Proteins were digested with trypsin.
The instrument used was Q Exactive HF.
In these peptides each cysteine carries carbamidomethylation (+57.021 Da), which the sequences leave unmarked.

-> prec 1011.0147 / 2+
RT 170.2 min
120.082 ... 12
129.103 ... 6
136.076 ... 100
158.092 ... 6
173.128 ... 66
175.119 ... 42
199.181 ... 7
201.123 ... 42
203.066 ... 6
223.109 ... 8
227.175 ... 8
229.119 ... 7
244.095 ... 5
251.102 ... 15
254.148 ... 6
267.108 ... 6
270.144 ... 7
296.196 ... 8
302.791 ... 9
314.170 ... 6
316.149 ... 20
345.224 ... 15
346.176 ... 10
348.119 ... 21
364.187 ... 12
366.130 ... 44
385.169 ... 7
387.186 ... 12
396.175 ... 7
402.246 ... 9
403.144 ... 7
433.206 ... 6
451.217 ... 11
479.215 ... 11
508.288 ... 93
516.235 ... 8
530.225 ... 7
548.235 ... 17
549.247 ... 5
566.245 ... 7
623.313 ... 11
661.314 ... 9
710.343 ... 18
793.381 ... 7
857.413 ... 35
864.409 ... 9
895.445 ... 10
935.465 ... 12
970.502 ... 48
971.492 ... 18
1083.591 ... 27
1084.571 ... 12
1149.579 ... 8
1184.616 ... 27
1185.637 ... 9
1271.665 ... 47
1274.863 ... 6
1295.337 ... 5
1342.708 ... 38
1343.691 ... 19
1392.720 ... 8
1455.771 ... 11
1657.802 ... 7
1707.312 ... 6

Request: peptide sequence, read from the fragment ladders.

The precursor ion at m/z 1011.0147 carries charge 2+, so its neutral mass is 2020.015 Da.

The y ions, taken from the C-terminus, build up from water plus a proton (19.018):
y1 175.119: +156.101 = R
y3 345.224: +170.105 = a mass that would fit A + V, or G + L/I
y4 508.288: +163.064 = Y
y5 623.313: +115.025 = D
y6 710.343: +87.030 = S
y7 857.413: +147.070 = F
y8 970.502: +113.089 = L/I
y9 1083.591: +113.089 = L/I
y11 1271.665: +188.074 = a mass that would fit G + M, or S + T
y12 1342.708: +71.043 = A
Between the last y ion and the whole peptide (MH+): 678.31 = residues not identified by this step

b-ion ladder, read starting at the N-terminus, from a single proton (1.007):
b2 201.123: +200.116 = a mass that would fit L/I + S, or T + V
b3 364.187: +163.064 = Y
b4 451.217: +87.030 = S
b5 566.245: +115.028 = D

Between the cleavages of b 566.245 and y 1342.708, by the precursor mass: 113.08 = L/I

Putting the steps together: (200.116 Da)YSDLA(188.074 Da)LLFSDY(170.105 Da)R. This is not a full sequence. Any L could be I.

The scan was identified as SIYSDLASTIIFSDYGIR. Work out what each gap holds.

Gap 200.116 -> SI (200.116)
Gap 188.074 -> ST (188.080)
Gap 170.105 -> GI (170.106)
Whole peptide: calculated 2020.015 Da, measured 2020.015.

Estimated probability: 0.99
Annotated peaks: [(175.12, "y1"), (345.22, "y3"), (508.29, "y4"), (623.31, "y5"), (710.34, "y6"), (857.41, "y7"), (970.50, "y8"), (1083.59, "y9"), (1184.62, "y10"), (1271.67, "y11"), (1342.71, "y12"), (1455.77, "y13"), (201.12, "b2"), (364.19, "b3"), (451.22, "b4"), (566.25, "b5"), (158.09, "y1-NH3"), (346.18, "b3-H2O"), (433.21, "b4-H2O"), (548.24, "b5-H2O"), (661.31, "b6-H2O"), (173.13, "a2"), (199.18, "internal II-CO"), (203.07, "internal SD"), (223.11, "internal YS-CO"), (227.18, "internal II"), (229.12, "internal DL"), (251.10, "internal YS"), (348.12, "internal YSD-H2O"), (366.13, "internal YSD"), (479.22, "internal IYSD"), (120.08, "F immonium"), (136.08, "Y immonium")]
Further peaks fit a co-eluting peptide: LSDAEIELTLAAFEDQVR/2 at m/z 1010.51, with b3 316.15, b4 387.19, y3 402.25, y6 793.38